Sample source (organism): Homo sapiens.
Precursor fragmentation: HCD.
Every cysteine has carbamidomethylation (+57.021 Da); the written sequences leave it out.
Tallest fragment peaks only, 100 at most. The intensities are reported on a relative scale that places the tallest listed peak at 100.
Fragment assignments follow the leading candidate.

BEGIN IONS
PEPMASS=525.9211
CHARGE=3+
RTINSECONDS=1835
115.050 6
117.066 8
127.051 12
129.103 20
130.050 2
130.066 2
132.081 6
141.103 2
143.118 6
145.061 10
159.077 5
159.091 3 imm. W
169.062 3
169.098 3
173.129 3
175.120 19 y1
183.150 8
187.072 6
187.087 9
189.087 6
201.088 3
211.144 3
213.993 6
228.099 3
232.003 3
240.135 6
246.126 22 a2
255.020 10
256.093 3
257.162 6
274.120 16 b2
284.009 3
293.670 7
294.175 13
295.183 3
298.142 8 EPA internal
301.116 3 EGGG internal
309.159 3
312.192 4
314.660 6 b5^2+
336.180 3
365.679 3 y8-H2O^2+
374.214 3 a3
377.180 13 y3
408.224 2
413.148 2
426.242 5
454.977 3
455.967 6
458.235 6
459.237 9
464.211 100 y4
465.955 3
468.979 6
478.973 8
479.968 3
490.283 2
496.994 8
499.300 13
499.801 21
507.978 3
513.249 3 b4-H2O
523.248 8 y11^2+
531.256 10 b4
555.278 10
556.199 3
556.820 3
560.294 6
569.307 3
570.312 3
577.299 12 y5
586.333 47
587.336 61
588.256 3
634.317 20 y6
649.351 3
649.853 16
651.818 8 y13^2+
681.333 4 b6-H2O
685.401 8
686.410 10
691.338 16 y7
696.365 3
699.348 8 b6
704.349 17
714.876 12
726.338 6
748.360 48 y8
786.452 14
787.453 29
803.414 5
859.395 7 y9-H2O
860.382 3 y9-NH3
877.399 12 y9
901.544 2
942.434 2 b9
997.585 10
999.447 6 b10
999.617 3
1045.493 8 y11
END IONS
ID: SWKEPAEGGGLSSDR, near certain, 99%
Molecular formula: C66H102N20O25 | Mass error: +5.7 ppm | Share of listed intensity explained: 39% | Bonds covered: 11 of 14 | Protein's organism: Homo sapiens | Observed mass: 1574.741 Da